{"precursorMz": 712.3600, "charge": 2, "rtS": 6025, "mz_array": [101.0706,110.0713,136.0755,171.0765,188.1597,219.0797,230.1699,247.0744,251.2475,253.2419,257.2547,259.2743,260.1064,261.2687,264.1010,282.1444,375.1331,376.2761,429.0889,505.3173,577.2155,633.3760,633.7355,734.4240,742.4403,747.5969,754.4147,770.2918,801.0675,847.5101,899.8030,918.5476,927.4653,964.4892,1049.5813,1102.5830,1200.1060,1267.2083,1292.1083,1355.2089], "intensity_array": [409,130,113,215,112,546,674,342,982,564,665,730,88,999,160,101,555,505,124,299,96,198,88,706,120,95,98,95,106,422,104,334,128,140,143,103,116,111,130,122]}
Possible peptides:
#1 DMQMAITQEK[TMT6plex]: 0.99
PTMs: a TMT 6/10/11-plex tag on K10
Calculated monoisotopic mass: 1422.7050 Da
Explained intensity: 44%
Backbone bonds with an ion: 8 of 9
Source protein: Rootletin (MGAL_10B030738, A0A8B6DTX0)
Taxon: Mytilus galloprovincialis
Residues the ladder does not order: D1-M2
Labelled peaks: 376.2761 (y1); 505.3173 (y2); 633.3760 (y3); 734.4240 (y4); 847.5101 (y5); 918.5476 (y6); 1049.5813 (y7); 247.0744 (b2); 375.1331 (b3); 577.2155 (b5); 219.0797 (a2); 101.0706 (immonium Q); 230.1699 (tag ion)

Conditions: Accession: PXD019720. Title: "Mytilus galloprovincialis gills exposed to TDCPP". The specimen is from Mytilus galloprovincialis. Conditions of this sample: run type: fraction series; material: gills; mixed conditions: control, solvent control (acetone) and TDCPP 10 µg/L at 7 and 28 days; extract: high pH reversed-phase peptide fraction; fraction: fraction 2. The protease here was trypsin. The data come from LTQ Orbitrap Elite.